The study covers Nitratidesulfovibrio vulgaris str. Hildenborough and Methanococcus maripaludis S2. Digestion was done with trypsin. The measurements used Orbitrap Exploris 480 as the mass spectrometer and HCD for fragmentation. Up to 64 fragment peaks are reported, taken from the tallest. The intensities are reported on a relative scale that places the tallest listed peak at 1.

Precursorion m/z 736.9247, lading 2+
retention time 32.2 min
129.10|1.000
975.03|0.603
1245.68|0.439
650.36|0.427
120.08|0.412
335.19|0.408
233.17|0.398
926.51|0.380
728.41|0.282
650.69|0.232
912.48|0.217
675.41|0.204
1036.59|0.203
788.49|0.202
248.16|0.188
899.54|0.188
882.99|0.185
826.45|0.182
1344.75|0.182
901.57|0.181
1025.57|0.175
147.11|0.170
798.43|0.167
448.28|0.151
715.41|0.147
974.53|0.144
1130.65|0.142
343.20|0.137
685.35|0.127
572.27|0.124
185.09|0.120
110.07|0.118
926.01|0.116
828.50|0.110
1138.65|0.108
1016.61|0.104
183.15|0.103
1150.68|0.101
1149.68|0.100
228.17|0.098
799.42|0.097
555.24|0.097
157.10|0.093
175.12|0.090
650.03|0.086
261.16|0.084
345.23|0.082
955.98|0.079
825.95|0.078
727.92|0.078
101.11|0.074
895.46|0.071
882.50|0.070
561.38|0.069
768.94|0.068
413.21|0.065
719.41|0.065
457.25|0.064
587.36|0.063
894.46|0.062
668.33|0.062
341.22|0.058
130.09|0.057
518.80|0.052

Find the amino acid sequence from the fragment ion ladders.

Charge 2+ and m/z 736.9247 put the neutral mass of the precursor at 1471.835 Da.

Stepping through the y ions from the C-terminus, beginning from water plus a proton (19.018):
y1 147.11: +128.09 = K
y2 248.16: +101.05 = T
y3 335.19: +87.03 = S
y4 448.28: +113.09 = L/I
y6 675.41: +227.13 = a mass that would fit A + R, or L/I + N, or Q + V
y7 788.49: +113.08 = L/I
y8 901.57: +113.08 = L/I
y9 1016.61: +115.04 = D
y10 1130.65: +114.04 = N
y11 1245.68: +115.03 = D
y12 1344.75: +99.07 = V
From the final y ion to the full peptide (MH+): 128.09 = K

Start at 1.007 (a proton) and follow the b series from the N-terminus:
b2 228.17: +227.16 = a mass that would fit K + V
b3 343.20: +115.03 = D
b4 457.25: +114.05 = N
b5 572.27: +115.02 = D
b6 685.35: +113.08 = L/I
b7 798.43: +113.08 = L/I
b8 912.48: +114.05 = N
b9 1025.57: +113.09 = L/I
b10 1138.65: +113.08 = L/I
From the final b ion to the whole peptide (MH+ minus water): 316.18 = a gap, not read here

The peptide assignment is KVDNDIINLLSTK, for which the calculated mass is 1471.825 Da. The ladders do not distinguish L from I.

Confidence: firm, 99%
Identified fragments:
a1+: 101.11
y1-H2O+: 129.10
y1-NH3+: 130.09
y1+: 147.11
b2+: 228.17
y2+: 248.16
y3+: 335.19
internal IIN: 341.22
b3+: 343.20
y4+: 448.28
b4+: 457.25
b5-NH3+: 555.24
b5+: 572.27
b6-NH3+: 668.33
y6+: 675.41
b6+: 685.35
precursor-H2O++: 727.92
precursor-NH3++: 728.41
y7+: 788.49
b7+: 798.43
b8-H2O+: 894.46
b8-NH3+: 895.46
y8+: 901.57
b8+: 912.48
y9+: 1016.61
b9+: 1025.57
y10+: 1130.65
b10+: 1138.65
y11+: 1245.68
y12+: 1344.75
Likely interfering peptide: FLPSLDEEKLHAIQLEGLR/3 at m/z 736.74, with y1+ 175.12, b2+ 261.16, y3+ 345.23, y5+ 587.36, y6+ 715.41, y7+ 828.50, y8+ 899.54, y9+ 1036.59, y10+ 1149.68